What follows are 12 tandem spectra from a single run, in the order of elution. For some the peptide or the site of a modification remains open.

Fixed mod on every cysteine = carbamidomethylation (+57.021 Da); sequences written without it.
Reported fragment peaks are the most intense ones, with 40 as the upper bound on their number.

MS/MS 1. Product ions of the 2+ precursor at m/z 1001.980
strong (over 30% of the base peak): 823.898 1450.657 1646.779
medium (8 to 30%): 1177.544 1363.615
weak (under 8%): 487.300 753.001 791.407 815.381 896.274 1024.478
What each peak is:
ion	m/z
y8	791.41
y12	1177.54
y14	1363.62
y15	1450.66
y17	1646.78
y17++	823.90
y17-NH3++	815.38
Interpretation: EQVPVSGESANNSGLSNTGR, probability 0.90

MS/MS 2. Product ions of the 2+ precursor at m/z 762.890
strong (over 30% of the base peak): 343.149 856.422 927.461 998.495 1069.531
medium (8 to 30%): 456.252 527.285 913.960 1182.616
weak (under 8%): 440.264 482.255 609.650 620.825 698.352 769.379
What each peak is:
ion	m/z
y4	440.26
y6	698.35
y7	769.38
y8	856.42
y9	927.46
y10	998.50
y11	1069.53
y12	1182.62
b4	456.25
b5	527.29
Interpretation: DLNLAAASAEEVGHK, probability 0.99

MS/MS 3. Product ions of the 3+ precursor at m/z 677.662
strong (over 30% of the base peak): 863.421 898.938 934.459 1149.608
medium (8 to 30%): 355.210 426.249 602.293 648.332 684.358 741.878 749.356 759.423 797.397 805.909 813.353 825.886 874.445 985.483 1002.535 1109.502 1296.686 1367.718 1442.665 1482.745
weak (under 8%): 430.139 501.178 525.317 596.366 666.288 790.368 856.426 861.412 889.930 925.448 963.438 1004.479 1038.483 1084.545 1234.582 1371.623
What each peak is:
ion	m/z
y3	355.21
y4	426.25
y5	525.32
y7	759.42
y8	874.45
y9	1002.54
y10	1149.61
y11	1296.69
y12	1367.72
y12++	684.36
y13	1482.75
y13++	741.88
y14++	805.91
y15++	863.42
y16++	898.94
y17++	934.46
y8-H2O	856.43
y14-NH3++	797.40
y16-H2O++	889.93
y17-H2O++	925.45
Interpretation: YAADQDAFFKDYAVAHAK, probability 0.99

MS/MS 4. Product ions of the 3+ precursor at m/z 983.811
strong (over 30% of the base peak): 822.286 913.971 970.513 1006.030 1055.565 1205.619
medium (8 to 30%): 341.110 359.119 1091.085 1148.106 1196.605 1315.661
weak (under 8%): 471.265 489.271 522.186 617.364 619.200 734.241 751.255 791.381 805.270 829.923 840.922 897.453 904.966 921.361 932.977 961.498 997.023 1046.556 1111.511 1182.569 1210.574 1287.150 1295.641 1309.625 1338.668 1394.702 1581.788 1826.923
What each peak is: nothing assigned
Interpretation: no reliable match

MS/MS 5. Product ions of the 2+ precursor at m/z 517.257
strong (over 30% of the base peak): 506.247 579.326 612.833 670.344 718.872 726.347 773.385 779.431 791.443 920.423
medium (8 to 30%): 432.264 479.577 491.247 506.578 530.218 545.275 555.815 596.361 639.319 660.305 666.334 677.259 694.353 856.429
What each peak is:
ion	m/z
y4	545.28
y5	660.31
y6	773.39
y7	920.42
b6-CH4SO	726.35
Interpretation: IM(+15.99)LDWDPK, probability 0.80

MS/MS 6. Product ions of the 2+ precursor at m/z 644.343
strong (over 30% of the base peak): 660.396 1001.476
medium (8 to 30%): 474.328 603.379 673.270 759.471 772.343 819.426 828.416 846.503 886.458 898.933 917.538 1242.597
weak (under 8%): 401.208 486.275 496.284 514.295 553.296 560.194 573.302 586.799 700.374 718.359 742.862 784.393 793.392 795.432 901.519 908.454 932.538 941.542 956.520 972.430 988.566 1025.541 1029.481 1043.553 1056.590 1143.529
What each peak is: nothing assigned
Interpretation: no reliable match

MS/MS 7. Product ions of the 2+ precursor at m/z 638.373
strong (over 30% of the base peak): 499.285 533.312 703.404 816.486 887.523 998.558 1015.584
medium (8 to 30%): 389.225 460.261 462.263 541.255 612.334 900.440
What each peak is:
ion	m/z
y4	462.26
y7	703.40
y8	816.49
y9	887.52
y10	1015.58
b3	389.23
b4	460.26
y10-NH3	998.56
y10-H2O++	499.29
Interpretation: FLQAIGLATDVK, probability 0.90

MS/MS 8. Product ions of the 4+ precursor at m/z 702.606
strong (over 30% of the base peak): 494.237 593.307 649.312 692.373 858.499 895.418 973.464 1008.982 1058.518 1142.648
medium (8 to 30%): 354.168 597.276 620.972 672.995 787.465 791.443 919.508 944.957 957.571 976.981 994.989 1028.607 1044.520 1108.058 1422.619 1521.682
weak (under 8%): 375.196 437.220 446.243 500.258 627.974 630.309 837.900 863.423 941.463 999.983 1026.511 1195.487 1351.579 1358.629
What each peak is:
ion	m/z
y3	437.22
y4	494.24
y5	593.31
y6	692.37
y7	791.44
y9	919.51
b3	354.17
b14++	837.90
b15++	895.42
b15+++	597.28
b16++	944.96
b16+++	630.31
b17++	973.46
b17+++	649.31
b18++	1008.98
b18+++	673.00
b19++	1058.52
b20++	1108.06
b18-H2O++	999.98
Interpretation: (-17.03)-QIELKPGFLM(+15.99)EHDHDVGAVVVGFDR, probability 0.90
Likely co-fragmented peptide: LFNAVAAEDLIVK, 2+, precursor 701.90. Ions: b4 446.24, y7 787.47, y8 858.50, y9 957.57, y10 1028.61, y11 1142.65

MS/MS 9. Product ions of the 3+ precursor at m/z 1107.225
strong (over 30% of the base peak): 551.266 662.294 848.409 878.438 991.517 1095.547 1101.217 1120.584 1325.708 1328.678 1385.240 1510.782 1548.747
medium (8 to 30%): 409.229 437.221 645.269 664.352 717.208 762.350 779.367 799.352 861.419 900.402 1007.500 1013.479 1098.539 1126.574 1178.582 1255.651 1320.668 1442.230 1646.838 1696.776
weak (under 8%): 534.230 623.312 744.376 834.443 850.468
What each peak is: nothing assigned
Interpretation: no reliable match

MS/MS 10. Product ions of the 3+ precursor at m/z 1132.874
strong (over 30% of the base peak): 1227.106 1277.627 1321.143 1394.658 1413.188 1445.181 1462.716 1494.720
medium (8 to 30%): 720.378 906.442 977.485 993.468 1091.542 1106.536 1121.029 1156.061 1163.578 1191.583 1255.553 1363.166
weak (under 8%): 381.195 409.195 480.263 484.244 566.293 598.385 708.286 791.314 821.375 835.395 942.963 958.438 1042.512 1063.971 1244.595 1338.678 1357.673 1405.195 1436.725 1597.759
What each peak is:
ion	m/z
y5	598.39
y15++	906.44
y17++	977.49
y19++	1091.54
y20++	1156.06
y21++	1191.58
y22++	1227.11
y23++	1277.63
y24++	1321.14
y25++	1394.66
y26++	1445.18
y27++	1494.72
y26-CH4SO++	1413.19
y27-CH4SO++	1462.72
Interpretation: GFGFVTM(+15.99)STAAEVEAAAQQFNGYEFEGRPLR, probability 0.90

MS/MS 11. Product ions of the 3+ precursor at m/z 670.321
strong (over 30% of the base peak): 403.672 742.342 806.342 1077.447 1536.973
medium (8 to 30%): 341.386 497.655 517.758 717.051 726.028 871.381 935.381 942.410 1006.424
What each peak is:
ion	m/z
y6	806.34
y6++	403.67
y7	935.38
y8	1006.42
y9	1077.45
y6-CH4SO	742.34
y7-CH4SO	871.38
Interpretation: DIVSFLAWAAEPEM(+15.99)EER, probability 0.90

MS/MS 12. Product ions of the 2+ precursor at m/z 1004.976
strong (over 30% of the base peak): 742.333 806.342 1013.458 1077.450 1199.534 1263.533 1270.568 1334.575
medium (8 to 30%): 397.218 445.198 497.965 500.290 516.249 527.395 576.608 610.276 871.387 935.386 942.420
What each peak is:
ion	m/z
y6	806.34
y7	935.39
y9	1077.45
y10	1263.53
y11	1334.58
y7-CH4SO	871.39
y8-CH4SO	942.42
y9-CH4SO	1013.46
y10-CH4SO	1199.53
Interpretation: DIVSFLAWAAEPEM(+15.99)EER, probability 0.90

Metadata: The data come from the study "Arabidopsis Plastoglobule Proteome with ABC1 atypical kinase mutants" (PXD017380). Sample source (organism): Arabidopsis thaliana. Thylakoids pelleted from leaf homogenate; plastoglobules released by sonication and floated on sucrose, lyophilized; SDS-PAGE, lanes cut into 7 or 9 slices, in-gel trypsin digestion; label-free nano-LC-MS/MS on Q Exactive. Digestion of the proteins employed trypsin. The measurements were made on Q Exactive.